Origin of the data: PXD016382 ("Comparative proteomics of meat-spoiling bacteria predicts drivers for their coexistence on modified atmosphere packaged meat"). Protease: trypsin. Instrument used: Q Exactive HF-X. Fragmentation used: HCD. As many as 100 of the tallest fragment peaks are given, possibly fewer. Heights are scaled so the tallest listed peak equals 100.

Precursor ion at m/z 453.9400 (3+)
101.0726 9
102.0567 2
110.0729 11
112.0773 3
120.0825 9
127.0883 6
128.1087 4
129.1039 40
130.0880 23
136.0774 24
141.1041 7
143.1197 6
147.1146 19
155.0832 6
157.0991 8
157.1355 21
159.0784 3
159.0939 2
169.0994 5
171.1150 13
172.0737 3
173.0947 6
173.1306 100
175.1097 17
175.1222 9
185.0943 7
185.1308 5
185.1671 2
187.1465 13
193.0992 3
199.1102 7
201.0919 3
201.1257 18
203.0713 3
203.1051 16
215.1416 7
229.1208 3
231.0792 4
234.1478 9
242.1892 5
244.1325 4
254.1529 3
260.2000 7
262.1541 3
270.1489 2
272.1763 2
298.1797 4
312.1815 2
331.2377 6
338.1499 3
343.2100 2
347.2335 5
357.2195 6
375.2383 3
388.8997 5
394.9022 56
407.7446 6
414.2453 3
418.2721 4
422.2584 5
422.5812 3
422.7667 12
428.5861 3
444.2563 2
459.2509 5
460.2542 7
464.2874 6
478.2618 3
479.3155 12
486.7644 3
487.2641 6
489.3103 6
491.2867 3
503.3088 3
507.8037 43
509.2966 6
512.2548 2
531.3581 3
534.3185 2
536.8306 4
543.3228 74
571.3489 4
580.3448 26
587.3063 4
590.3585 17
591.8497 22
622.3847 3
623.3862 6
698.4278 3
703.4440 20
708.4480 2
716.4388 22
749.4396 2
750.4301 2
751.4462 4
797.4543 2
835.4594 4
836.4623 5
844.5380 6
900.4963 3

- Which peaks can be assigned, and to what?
  y1	147.1146
y2	260.2000
y3	331.2377
y5	531.3581
y7	716.4388
y8	844.5380
y8++	422.7667
y9++	479.3155
y10++	536.8306
y11++	580.3448
b2	201.1257
y1-H2O	129.1039
y1-NH3	130.0880
y2-H2O	242.1892
y7-H2O	698.4278
b3-H2O	270.1489
a2	173.1306
int(DLK)	357.2195
imm Q	101.0726

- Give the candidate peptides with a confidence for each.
  SLSDLKGQTVALK 0.99
Probably co-isolated: TTLTAAISK (2+), giving b2 203.1051, y2 234.1478, y3 347.2335, y4 418.2721, y5 489.3103, y6 590.3585, y7 703.4440